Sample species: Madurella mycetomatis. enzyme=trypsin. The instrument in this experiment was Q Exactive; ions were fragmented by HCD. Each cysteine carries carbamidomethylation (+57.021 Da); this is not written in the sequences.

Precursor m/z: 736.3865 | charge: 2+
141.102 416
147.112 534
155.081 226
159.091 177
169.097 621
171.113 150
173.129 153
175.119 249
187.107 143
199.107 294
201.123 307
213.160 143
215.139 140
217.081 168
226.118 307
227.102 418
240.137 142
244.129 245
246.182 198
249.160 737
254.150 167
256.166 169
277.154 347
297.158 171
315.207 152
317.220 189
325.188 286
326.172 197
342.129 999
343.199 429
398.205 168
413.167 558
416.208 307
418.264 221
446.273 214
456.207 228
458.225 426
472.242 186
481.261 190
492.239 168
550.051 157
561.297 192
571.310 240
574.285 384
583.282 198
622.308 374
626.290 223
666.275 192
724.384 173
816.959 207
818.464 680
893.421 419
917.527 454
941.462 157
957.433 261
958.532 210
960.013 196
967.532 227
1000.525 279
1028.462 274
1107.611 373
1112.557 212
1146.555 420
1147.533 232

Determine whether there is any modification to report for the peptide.
No modifications to list.

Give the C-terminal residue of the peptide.
That is lysine (K).

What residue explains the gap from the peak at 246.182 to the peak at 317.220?
Gap: 71.038 | Match: alanine (A) | Residue mass: 71.037

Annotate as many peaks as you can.
147.112 y_1, 246.182 y_2, 317.220 y_3, 418.264 y_4, 818.464 y_8, 917.527 y_9, 169.097 b_2, 413.167 b_4, 141.102 a_2, 342.129 internal PED

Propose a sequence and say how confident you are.
* APEDAAVASELTAVK (firm)

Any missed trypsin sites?
Zero missed sites.

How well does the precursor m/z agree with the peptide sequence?
Computed m/z 736.3856, giving +1.3 ppm error.

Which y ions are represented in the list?
y1, y2, y3, y4, y8 and y9.

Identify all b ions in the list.
b2 and b4.